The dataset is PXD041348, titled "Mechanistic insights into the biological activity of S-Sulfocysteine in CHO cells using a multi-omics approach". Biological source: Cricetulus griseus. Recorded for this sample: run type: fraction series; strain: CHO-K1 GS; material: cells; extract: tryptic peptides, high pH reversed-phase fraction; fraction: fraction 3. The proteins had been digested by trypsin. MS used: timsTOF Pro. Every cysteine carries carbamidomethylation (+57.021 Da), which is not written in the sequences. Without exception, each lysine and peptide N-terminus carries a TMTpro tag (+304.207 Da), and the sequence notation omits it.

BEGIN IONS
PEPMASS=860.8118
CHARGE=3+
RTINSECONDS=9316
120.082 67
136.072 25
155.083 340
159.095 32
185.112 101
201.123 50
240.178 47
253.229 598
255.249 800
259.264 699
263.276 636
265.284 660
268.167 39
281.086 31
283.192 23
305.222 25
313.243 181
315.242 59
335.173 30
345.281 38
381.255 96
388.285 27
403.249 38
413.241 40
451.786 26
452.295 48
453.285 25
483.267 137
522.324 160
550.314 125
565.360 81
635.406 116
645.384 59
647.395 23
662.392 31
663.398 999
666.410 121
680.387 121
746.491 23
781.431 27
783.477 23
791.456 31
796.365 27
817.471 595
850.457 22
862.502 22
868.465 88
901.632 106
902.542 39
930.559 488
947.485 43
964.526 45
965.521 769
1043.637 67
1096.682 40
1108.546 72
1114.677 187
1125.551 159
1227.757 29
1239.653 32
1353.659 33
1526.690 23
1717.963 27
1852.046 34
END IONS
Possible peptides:
#1 SASIPGILALDLCPSDTNK, probability 0.99
Monoisotopic mass: 2579.4126 Da | Precursor mass error: +0.4 ppm | Termini: one end was not made by the enzyme | Order taken from the database: S1-S3, P5-G6, D11-L12, N18-K19
Fragment matches:
565.360  y_2
666.410  y_3
781.431  y_4
868.465  y_5
965.521  y_6
483.267  y_6^2
1125.551  y_7
1353.659  y_9
550.314  b_3
663.398  b_4
817.471  b_6
930.559  b_7
1043.637  b_8
1114.677  b_9
1227.757  b_10
850.457  y_5-18
645.384  b_4-18
522.324  a_3
635.406  a_4
155.083  int PG
201.123  int SI
268.167  int IPG
413.241  int LALD